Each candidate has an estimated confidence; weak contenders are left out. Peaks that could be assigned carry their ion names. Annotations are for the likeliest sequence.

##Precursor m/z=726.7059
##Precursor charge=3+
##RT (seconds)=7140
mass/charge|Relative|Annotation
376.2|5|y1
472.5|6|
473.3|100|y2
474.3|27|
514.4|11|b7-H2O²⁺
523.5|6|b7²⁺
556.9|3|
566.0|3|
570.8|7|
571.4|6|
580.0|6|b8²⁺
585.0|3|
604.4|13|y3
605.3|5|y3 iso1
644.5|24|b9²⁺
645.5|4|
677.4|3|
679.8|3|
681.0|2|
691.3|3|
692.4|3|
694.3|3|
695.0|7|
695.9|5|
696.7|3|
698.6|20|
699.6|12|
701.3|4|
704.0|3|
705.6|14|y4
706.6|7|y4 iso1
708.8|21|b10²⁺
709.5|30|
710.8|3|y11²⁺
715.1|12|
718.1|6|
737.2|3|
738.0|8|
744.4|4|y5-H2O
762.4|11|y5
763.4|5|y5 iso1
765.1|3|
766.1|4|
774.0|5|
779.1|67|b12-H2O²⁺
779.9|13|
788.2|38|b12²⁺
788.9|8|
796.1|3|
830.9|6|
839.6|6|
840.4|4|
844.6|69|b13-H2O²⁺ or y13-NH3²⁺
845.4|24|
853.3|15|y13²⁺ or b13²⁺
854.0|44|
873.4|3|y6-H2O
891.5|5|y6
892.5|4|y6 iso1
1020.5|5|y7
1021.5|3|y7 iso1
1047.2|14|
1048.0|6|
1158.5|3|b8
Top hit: (tmt)-LMHM(ox)ADTIEEGTMPK(tmt)
Match confidence: 0.50
Other candidates: (tmt)-LM(ox)HMADTIEEGTMPK(tmt) (0.45)
Localization is not certain.
Protein match: Guanine nucleotide-binding protein G(t) subunit alpha-1 (Gnat1, P20612)

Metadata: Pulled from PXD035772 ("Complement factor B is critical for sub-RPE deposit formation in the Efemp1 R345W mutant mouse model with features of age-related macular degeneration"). The sample was prepared from Mus musculus. The study tests whether alternative complement pathway factor B (Cfb) is needed for sub-RPE deposit formation in Efemp1 R345W knock-in mice, a model with features of age-related macular degeneration. Eye proteomes from aged mice of different genotypes were compared by TMT11 multiplexed quantitative proteomics. All runs are fractions of one pooled labelled sample. Whole eyes minus lens; reduction, alkylation, ethanol-chloroform precipitation, trypsin digestion, TMT11 labelling, pooled, high-pH reversed-phase fractionation into 12 fractions, SPS-MS3 on Orbitrap Fusion Lumos. Digestion enzyme: trypsin. Measured on Orbitrap Fusion Lumos (CID). Fragments were measured at unit resolution, so match them within 0.5 m/z.